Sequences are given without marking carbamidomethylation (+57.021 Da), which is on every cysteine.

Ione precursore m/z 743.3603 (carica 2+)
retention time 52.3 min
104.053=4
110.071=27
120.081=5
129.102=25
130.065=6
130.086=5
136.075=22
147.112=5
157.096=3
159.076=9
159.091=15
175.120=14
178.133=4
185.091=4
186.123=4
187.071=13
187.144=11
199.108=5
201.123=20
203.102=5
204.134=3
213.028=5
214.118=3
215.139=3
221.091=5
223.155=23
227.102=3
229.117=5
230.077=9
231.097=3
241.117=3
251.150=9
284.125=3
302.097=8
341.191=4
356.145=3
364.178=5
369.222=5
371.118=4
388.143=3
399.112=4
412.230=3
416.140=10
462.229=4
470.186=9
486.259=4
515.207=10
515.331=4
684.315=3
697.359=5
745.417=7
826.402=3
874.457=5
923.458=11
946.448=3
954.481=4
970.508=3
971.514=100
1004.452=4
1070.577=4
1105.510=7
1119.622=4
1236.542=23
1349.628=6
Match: DADNVPETENIIR - 99%
PTMs: none | Elemental formula: C61H100N18O25 | Calculated mass: 1484.7107 Da | Intensity explained: 36% | Backbone bonds with an ion: 8 of 12 | From protein: Nuclear pore complex protein Nup98-Nup96 (DPMN_116214, A0A9D4KNB4) | Taxon: Dreissena polymorpha | Measured neutral mass: 1484.706 Da | Residues the ladder does not order: D1-A2, T8-E9, N10-I12
Fragment matches:
mz,ion
175.120,y1+ +R
515.331,y4+ +NII
745.417,y6+ +TE
874.457,y7+ +E
971.514,y8+ +P
486.259,y8++
1070.577,y9+ +V
187.071,b2+ +DA
302.097,b3+ +D
416.140,b4+ +N
515.207,b5+ +V
954.481,y8-NH3+
399.112,b4-NH3+
159.076,a2+
388.143,a4+
684.315,internal PETENI

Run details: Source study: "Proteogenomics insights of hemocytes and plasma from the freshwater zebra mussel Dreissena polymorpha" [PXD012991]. The sample was obtained from Dreissena polymorpha. Proteolysis was carried out with trypsin. The data come from Q Exactive.